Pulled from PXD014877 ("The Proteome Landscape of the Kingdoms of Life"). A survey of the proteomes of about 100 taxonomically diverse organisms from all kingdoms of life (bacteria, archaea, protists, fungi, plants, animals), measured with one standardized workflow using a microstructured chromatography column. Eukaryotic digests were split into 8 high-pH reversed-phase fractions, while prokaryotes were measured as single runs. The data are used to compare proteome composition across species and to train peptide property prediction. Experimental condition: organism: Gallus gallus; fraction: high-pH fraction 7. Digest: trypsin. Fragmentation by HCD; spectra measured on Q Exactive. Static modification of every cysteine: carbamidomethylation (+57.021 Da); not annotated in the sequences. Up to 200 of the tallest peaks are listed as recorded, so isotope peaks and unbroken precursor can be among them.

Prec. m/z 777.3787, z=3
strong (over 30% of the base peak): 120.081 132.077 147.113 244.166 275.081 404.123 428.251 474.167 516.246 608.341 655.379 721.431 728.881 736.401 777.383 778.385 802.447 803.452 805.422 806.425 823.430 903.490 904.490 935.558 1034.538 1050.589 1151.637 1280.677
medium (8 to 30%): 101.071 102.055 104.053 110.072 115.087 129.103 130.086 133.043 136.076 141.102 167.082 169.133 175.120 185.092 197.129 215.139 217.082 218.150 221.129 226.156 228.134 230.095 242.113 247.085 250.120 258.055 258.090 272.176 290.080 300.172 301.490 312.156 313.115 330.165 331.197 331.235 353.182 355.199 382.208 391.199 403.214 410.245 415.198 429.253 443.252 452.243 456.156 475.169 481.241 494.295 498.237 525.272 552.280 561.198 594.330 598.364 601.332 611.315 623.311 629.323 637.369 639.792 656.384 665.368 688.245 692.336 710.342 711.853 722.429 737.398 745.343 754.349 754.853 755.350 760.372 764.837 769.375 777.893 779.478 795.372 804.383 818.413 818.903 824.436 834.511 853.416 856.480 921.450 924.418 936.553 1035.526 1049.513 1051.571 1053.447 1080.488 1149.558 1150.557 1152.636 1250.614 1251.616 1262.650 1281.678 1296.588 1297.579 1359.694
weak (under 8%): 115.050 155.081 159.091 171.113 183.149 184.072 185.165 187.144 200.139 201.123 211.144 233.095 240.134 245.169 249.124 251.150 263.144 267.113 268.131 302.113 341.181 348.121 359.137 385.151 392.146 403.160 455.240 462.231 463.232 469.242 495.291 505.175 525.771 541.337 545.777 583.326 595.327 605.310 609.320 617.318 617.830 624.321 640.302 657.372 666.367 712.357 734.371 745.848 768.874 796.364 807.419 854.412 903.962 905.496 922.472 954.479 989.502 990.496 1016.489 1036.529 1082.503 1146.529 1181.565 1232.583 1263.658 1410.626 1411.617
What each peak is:
| m/z | ion |
|---|---|
| 104.05 | imm(M) |
| 120.08 | imm(F) |
| 129.10 | y1-H2O |
| 130.09 | y1-NH3 |
| 133.04 | imm(C(cam)) |
| 147.11 | y1 |
| 183.15 | a2 |
| 211.14 | b2 |
| 226.16 | y2-H2O |
| 228.13 | internal-GGL |
| 240.13 | internal-PAA |
| 242.11 | internal-PGS |
| 244.17 | y2 |
| 245.17 | y2 13C |
| 331.20 | y3 |
| 348.12 | internal-TDM |
| 355.20 | b4 |
| 359.14 | internal-PCT |
| 382.21 | internal-PAAAA |
| 410.25 | y4-H2O |
| 428.25 | y4 |
| 429.25 | y4 13C |
| 443.25 | y9-H2O++ |
| 469.24 | internal-PAAAAS |
| 474.17 | internal-PCTD |
| 475.17 | internal-PCTD 13C |
| 481.24 | internal-PGSPAA |
| 541.34 | y5 |
| 594.33 | b7 |
| 598.36 | y6 |
| 637.37 | y7-H2O |
| 655.38 | y7 |
| 656.38 | y7 13C |
| 665.37 | b8 |
| 666.37 | b8 13C |
| 736.40 | b9 |
| 737.40 | b9 13C |
| 745.34 | y14-H2O++ |
| 745.85 | y14-H2O++ 13C |
| 754.35 | y14++ |
| 754.85 | y14++ 13C |
| 755.35 | y14++ 13C2 |
| 777.38 | precursor+++ |
| 802.45 | y8 |
| 803.45 | y8 13C |
| 805.42 | b10-H2O |
| 806.43 | b10-H2O 13C |
| 823.43 | b10 |
| 824.44 | b10 13C |
| 903.49 | y9 |
| 904.49 | y9 13C |
| 905.50 | y9 13C2 |
| 1034.54 | y10 |
| 1149.56 | y11 |
| 1150.56 | y11 13C |
| 1181.57 | b13 |
| 1232.58 | y12-H2O |
| 1250.61 | y12 |
| 1251.62 | y12 13C |
| 1296.59 | b14 |
| 1410.63 | y13 |
| 1411.62 | y13 13C |
Candidate sequences:
1. IPGSPAAAASPCTDMTFGGLPSPK | very strong, 99%
Modifications: only the fixed ones
Precursor error: +2.6 ppm
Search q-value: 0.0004
Species: Gallus gallus
Residues whose order the peaks leave open: I1-P2, G3-S4, P5-A7
Probably mixed in: NCETDTLINYLAK [z=2] - y2 218.15, b2 275.08, y3 331.24, b3 404.12, y4 494.30, b4 505.18, y5 608.34, y6 721.43, y7 834.51, y8 935.56, y9 1050.59, y10 1151.64, y11 1280.68